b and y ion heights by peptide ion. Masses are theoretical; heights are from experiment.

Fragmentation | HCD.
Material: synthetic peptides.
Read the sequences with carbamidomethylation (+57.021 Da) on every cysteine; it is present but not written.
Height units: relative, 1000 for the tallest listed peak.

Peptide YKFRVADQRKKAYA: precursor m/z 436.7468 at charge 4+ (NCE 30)
880.47 : 36 b7, 746.43 : 15 b12^2, 575.32 : 17 y10^2, 552.31 : 54 b13^3, 527.64 : 362 y13^3
525.79 : 15 y9^2, 497.96 : 82 b12^3, 490.27 : 11 y8^2, 484.94 : 294 y12^3, 474.28 : 25 b11^3
452.25 : 14 y4, 440.74 : 379 b7^2, 432.76 : 1000 y7^2, 383.22 : 13 b6^2, 292.17 : 38 b2
253.12 : 79 y2

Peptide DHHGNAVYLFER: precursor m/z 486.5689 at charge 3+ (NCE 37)
894.39 : 17 b8, 731.32 : 153 b7, 727.38 : 1000 y5, 632.25 : 571 b6, 564.31 : 583 y4
561.22 : 276 b5, 451.23 : 626 y3, 447.17 : 41 b4, 390.15 : 162 b3, 366.16 : 45 b7^2
316.63 : 289 b6^2, 304.16 : 118 y2, 281.11 : 337 b5^2, 253.09 : 111 b2, 226.12 : 96 y3^2
175.12 : 634 y1

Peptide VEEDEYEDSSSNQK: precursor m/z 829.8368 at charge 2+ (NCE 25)
1559.60 : 52 y13, 1512.56 : 33 b13, 1430.56 : 572 y12, 1384.50 : 11 b12, 1301.51 : 478 y11
1270.46 : 7 b11, 1186.49 : 312 y10, 1183.43 : 15 b10, 1096.40 : 40 b9, 1057.44 : 939 y9
1009.36 : 79 b8, 894.38 : 994 y8, 780.30 : 119 y13^2, 765.34 : 787 y7, 715.78 : 225 y12^2
650.31 : 396 y6, 602.23 : 321 b5, 593.75 : 15 y10^2, 563.28 : 258 y5, 529.23 : 33 y9^2
476.25 : 208 y4, 473.19 : 275 b4, 389.21 : 145 y3, 358.16 : 265 b3, 275.17 : 82 y2
229.12 : 1000 b2, 147.11 : 92 y1

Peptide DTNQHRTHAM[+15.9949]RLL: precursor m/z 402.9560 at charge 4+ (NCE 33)
756.42 : 33 y6, 639.85 : 118 y10^2, 619.36 : 259 y5, 575.82 : 650 y9^2, 548.32 : 192 y4
507.29 : 241 y8^2, 498.60 : 430 y12^3, 495.73 : 61 b8^2, 464.91 : 1000 y11^3, 426.90 : 210 y10^3
401.29 : 209 y3, 384.21 : 406 y9^3, 378.71 : 101 y6^2, 338.53 : 60 y8^3, 310.18 : 107 y5^2
245.19 : 48 y2, 217.08 : 276 b2, 132.10 : 199 y1

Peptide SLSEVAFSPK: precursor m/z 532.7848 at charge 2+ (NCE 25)
864.45 : 1000 y8, 777.41 : 145 y7, 648.37 : 214 y6, 587.30 : 57 b6, 549.30 : 236 y5
516.27 : 73 b5, 489.27 : 50 y9^2, 478.27 : 81 y4, 432.73 : 67 y8^2, 417.20 : 42 b4
389.21 : 19 y7^2, 331.20 : 130 y3, 288.16 : 61 b3, 244.17 : 70 y2, 201.12 : 522 b2
147.11 : 81 y1

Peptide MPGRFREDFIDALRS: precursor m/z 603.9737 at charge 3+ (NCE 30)
936.48 : 61 y8, 821.45 : 454 y7, 791.41 : 70 y13^2, 774.89 : 96 b13^2, 718.34 : 127 b12^2
684.85 : 48 y11^2, 682.82 : 468 b11^2, 674.38 : 47 y6, 625.31 : 51 b10^2, 568.77 : 36 b9^2
561.30 : 170 y5, 495.23 : 1000 b8^2, 446.27 : 279 y4, 373.20 : 47 b6^2, 106.05 : 73 y1

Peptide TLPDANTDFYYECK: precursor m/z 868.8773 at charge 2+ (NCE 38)
1522.62 : 23 y12, 1425.56 : 53 y11, 1310.54 : 81 y10, 1239.50 : 53 y9, 1125.46 : 102 y8
1024.41 : 129 y7, 909.38 : 234 y6, 762.31 : 356 y5, 761.81 : 8 y12^2, 599.25 : 542 y4
563.23 : 21 y8^2, 436.19 : 275 y3, 307.14 : 1000 y2, 215.14 : 122 b2, 147.11 : 155 y1